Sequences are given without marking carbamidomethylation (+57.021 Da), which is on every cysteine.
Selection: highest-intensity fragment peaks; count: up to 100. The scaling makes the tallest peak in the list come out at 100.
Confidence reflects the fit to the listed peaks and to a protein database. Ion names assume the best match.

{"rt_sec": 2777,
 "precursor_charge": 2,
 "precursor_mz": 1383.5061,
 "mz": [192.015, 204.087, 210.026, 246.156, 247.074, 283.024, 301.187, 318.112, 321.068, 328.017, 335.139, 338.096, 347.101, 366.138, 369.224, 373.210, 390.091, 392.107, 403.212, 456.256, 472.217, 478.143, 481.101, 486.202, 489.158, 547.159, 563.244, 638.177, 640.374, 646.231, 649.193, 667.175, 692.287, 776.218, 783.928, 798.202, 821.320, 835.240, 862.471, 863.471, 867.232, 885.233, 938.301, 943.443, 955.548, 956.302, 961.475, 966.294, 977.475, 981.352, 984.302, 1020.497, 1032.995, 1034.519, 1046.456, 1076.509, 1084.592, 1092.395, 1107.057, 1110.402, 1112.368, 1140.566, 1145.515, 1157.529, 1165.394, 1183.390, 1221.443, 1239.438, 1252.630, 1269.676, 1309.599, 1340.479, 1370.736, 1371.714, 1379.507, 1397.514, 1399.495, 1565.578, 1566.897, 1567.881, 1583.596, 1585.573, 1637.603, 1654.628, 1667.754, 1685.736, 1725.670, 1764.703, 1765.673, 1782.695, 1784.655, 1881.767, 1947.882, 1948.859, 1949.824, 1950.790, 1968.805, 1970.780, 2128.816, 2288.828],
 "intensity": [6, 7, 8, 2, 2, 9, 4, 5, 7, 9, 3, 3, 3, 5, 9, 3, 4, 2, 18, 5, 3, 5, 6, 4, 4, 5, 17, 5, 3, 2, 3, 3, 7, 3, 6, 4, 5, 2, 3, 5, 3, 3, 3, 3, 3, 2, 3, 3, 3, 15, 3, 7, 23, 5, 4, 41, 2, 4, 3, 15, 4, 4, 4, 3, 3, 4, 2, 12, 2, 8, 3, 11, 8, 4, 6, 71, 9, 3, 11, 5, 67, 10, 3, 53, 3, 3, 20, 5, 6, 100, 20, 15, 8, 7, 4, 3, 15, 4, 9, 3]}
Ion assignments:
403.212 y3
563.244 y4
692.287 y5
821.320 y6
981.352 y7
1110.402 y8
1239.438 y9
1340.479 y10
1397.514 y11
1583.596 y12
1654.628 y13
1725.670 y14
1782.695 y15
1881.767 y16
1968.805 y17
2128.816 y18
2288.828 y19
247.074 b2
318.112 b3
478.143 b4
638.177 b5
798.202 b6
885.233 b7
984.302 b8
1112.368 b10
1183.390 b11
1092.395 y8-H2O
1221.443 y9-H2O
1379.507 y11-H2O
1565.578 y12-H2O
1637.603 y13-NH3
1764.703 y15-H2O
1765.673 y15-NH3
1950.790 y17-H2O
867.232 b7-H2O
966.294 b8-H2O
1165.394 b11-H2O
321.068 internal CC
347.101 internal DAC
392.107 internal ACC
481.101 internal CCC
Top hit: MDACCCSVGAAWGTEECEECPMR (90%)
Molecular formula: C106H164N32O41S7; Calculated mass: 2764.9777 Da; Error: +7.2 ppm; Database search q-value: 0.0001; Taxon: Homo sapiens

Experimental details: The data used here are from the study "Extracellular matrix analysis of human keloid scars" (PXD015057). The sample analysed here came from Homo sapiens. The peptides come from proteins digested with trypsin. Mass spectrometer used: Q Exactive.